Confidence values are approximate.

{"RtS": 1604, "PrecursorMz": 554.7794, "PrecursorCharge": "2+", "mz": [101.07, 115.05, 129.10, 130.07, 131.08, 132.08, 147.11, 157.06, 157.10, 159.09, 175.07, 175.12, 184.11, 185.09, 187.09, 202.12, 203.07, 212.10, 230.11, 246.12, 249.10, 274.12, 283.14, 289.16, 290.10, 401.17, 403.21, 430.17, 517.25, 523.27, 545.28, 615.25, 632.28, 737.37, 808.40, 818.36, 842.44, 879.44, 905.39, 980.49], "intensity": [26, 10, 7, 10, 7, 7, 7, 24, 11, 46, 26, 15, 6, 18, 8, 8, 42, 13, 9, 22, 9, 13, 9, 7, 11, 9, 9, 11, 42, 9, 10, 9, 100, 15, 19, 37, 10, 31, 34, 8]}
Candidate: [+57.0215]-ATAASSSSLEK
Reliability: likely, 80%
Other candidates: other (long shot, 20%)
Precursor neutral mass: 1107.544 Da
Labelled peaks:
mz,ion
879.44,y9
101.07,a1
808.40,y8
737.37,y7
212.10,b2-H2O
230.11,b2
283.14,b3-H2O
980.49,y10
202.12,a2
147.11,y1
129.10,y1-H2O

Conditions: Sample details: organism: Gallus gallus; fraction: high-pH fraction 7. The proteins were cleaved with trypsin. Fragmentation was carried out by HCD, with Q Exactive as the instrument.